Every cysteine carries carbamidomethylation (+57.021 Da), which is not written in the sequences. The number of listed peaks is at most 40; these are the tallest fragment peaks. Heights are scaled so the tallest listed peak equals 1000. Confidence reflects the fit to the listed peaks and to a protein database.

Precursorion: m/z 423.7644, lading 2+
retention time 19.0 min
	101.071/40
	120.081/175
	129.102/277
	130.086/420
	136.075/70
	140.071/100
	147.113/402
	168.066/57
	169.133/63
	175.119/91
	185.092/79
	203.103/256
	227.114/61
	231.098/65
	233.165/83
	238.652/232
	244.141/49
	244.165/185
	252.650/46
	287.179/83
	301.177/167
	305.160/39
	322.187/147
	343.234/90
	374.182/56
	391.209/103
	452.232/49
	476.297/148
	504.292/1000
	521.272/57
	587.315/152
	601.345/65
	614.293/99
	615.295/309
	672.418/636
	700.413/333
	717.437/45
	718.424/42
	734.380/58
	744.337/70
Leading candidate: SRFLPVK (prob. 0.98)
Modified residues: none
Formula: C40H67N11O9
Backbone bonds with an ion: 5 of 6
Protein: UTP--glucose-1-phosphate uridylyltransferase (UGP2, Q16851)
Order taken from the database: S1-R2
Interpreted peaks:
	101.071/40 "?"
	120.081/175 "immonium F"
	129.102/277 "y1-H2O"
	130.086/420 "y1-NH3"
	136.075/70 "?"
	140.071/100 "?"
	147.113/402 "y1"
	168.066/57 "?"
	169.133/63 "?"
	175.119/91 "?"
	185.092/79 "?"
	203.103/256 "?"
	227.114/61 "b2-NH3"
	231.098/65 "?"
	233.165/83 "?"
	238.652/232 "?"
	244.141/49 "b2"
	244.165/185 "?"
	252.650/46 "b4++"
	287.179/83 "?"
	301.177/167 "b5++"
	305.160/39 "?"
	322.187/147 "?"
	343.234/90 "y3"
	374.182/56 "b3-NH3"
	391.209/103 "b3"
	452.232/49 "?"
	476.297/148 "a4"
	504.292/1000 "b4"
	521.272/57 "?"
	587.315/152 "?"
	601.345/65 "b5"
	614.293/99 "?"
	615.295/309 "?"
	672.418/636 "a6"
	700.413/333 "b6"
	717.437/45 "?"
	718.424/42 "?"
	734.380/58 "?"
	744.337/70 "?"

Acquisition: Sample from Homo sapiens. Sample details: material: right atrium biopsy; clinical group: mitral valve regurgitation; fraction: 10. Enzymatic digestion was performed using trypsin. Acquisition details: instrument Q Exactive, fragmentation HCD.